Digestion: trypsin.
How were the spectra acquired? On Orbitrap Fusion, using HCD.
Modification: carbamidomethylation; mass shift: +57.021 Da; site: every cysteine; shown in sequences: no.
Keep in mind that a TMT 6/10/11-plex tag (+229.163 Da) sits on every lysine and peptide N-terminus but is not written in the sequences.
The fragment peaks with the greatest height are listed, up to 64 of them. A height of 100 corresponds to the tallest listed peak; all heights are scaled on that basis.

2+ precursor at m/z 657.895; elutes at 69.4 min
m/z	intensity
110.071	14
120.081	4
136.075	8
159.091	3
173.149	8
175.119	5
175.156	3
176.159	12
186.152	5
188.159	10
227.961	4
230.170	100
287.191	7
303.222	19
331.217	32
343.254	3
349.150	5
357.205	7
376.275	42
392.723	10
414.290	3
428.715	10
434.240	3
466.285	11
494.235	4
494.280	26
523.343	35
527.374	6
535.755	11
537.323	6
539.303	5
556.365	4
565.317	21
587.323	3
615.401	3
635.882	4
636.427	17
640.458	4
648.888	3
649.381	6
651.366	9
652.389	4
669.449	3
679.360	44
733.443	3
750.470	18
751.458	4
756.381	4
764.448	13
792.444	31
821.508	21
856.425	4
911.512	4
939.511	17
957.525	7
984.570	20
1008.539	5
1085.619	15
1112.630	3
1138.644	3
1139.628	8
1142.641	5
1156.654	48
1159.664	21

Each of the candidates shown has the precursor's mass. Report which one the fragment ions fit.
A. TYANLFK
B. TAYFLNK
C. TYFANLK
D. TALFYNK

Option A, TYANLFK. Matched b and y ions: 12 for A, 6 for B, 6 for C and 4 for D.

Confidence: 99%
Peak labels: 376.28 = y1; 523.34 = y2; 636.43 = y3; 750.47 = y4; 821.51 = y5; 984.57 = y6; 331.22 = b1; 494.28 = b2; 565.32 = b3; 679.36 = b4; 792.44 = b5; 939.51 = b6; 733.44 = y4-NH3; 303.22 = a1; 466.29 = a2; 537.32 = a3; 651.37 = a4; 764.45 = a5; 911.51 = a6; 648.89 = prec-H2O++; 649.38 = prec-NH3++; 349.15 = internal-YAN; 120.08 = imm(F); 136.08 = imm(Y); 230.17 = cleaved tag